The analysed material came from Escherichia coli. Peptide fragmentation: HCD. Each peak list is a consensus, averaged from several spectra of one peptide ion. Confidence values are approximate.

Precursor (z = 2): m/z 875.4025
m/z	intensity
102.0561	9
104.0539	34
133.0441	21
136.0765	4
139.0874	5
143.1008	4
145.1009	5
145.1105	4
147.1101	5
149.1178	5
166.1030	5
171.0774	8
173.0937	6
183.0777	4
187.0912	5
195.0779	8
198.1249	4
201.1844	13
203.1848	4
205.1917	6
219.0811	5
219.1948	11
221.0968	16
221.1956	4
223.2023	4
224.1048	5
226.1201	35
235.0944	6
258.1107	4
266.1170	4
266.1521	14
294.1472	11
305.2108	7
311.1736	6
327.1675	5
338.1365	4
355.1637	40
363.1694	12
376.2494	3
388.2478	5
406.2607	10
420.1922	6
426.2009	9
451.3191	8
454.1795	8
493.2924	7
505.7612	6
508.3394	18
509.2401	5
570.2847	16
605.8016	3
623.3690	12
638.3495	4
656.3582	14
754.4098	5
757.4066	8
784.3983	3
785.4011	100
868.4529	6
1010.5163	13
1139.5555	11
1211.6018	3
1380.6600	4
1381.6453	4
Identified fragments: y2 at 221.0968, b1 at 406.2607, b2 at 493.2924, b3 at 656.3582, b4 at 785.4011, b6 at 1010.5163, b7 at 1139.5555, b3-H2O at 638.3495, b10-H2O at 1380.6600, b10-NH3 at 1381.6453, a4 at 757.4066, int. EPQ at 355.1637, int. PQEA at 426.2009, immonium E at 102.0561, immonium M at 104.0539, immonium Y at 136.0765, whole tag at 305.2108
Candidate sequences: {"[iTRAQ8plex]-TSYEPQEATSMMA": 0.99}
PTMs: an iTRAQ 8-plex tag on the N-terminus
Monoisotopic mass: 1748.7904 Da
Bond coverage: 7 of 12
Source protein: Protease HtpX (htpX, P23894)
Taxon: Escherichia coli